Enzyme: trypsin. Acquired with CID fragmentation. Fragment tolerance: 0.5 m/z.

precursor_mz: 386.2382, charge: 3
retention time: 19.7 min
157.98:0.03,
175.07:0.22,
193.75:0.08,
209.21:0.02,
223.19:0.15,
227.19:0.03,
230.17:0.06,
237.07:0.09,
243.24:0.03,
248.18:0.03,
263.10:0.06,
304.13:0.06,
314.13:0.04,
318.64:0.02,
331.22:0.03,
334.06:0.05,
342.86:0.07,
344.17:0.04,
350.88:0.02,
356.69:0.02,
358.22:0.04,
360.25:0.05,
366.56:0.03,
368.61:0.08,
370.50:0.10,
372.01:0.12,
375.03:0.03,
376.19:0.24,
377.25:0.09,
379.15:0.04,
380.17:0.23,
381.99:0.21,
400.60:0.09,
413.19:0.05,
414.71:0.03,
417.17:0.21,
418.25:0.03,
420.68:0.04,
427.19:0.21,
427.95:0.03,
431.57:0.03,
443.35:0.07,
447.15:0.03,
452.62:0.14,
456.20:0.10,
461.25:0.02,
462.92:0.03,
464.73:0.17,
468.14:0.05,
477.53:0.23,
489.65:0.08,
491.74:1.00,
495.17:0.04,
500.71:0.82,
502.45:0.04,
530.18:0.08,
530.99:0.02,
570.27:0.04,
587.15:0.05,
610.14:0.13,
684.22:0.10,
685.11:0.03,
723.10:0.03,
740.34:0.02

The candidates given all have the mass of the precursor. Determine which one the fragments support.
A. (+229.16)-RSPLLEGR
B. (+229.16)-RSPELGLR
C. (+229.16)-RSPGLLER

Answer: C

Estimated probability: 0.99
Fragment annotation: {"491.74": "b7^2+", "380.17": "prec-H2O^3+", "175.07": "y1", "417.17": "y3", "427.19": "b6^2+", "456.20": "b2-NH3", "370.50": "b5^2+", "684.22": "y6", "237.07": "b2^2+", "193.75": "b1^2+", "530.18": "y4", "304.13": "y2", "587.15": "y5", "358.22": "a1", "685.11": "y6 M+1", "418.25": "y3 M+1", "740.34": "b5", "530.99": "y4 M+1"}